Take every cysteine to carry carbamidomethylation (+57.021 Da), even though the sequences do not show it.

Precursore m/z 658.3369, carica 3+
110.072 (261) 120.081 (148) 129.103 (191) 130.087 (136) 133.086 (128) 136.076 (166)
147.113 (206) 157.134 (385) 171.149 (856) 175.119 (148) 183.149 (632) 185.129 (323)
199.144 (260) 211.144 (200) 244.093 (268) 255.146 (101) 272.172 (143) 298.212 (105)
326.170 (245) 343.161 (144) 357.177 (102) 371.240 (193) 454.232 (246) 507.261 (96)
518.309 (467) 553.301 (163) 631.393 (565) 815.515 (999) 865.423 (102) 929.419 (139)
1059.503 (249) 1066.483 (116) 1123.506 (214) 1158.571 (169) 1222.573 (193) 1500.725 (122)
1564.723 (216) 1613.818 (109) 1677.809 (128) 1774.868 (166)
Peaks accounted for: y1 +K 147.113, y4 +M[Oxidation]NV 507.261, y7 +CYV 929.419, y8 +H 1066.483, y9 +G 1123.506, y10 +V 1222.573, y13 +DQV 1564.723, y14 +L 1677.809, y15 +P 1774.868, b2 +VV 199.144, y1-H2O 129.103, y1-NH3 130.087, y7-CH4SO 865.423, y9-CH4SO 1059.503, y10-CH4SO 1158.571, y13-CH4SO 1500.725, y14-CH4SO 1613.818, a2 171.149, int. PLD 326.170, int. DQV 343.161, int. LDQ 357.177, int. PLDQ 454.232, int. PLDQV 553.301, imm H 110.072, imm Y 136.076
Assignment: VVPLDQVVGHCYVM[Oxidation]NVK
Reliability: 99%
Theoretical neutral mass: 1971.9910 Da
Bonds covered: 9 of 16
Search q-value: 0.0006
Order not shown by the fragments: D5-V7, C11-V13, M14-V16

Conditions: Organisms in this study: Spodoptera frugiperda and Trichoplusia ni. Sample conditions: strain: Sf21; material: cells; extract: tryptic peptides, high pH reversed-phase prefractionated; method: MaxQuant Andromeda peak list, HCD FTMS. Digestion: trypsin. Multiply charged fragments may be listed at their singly charged m/z, since the data were charge-deconvoluted.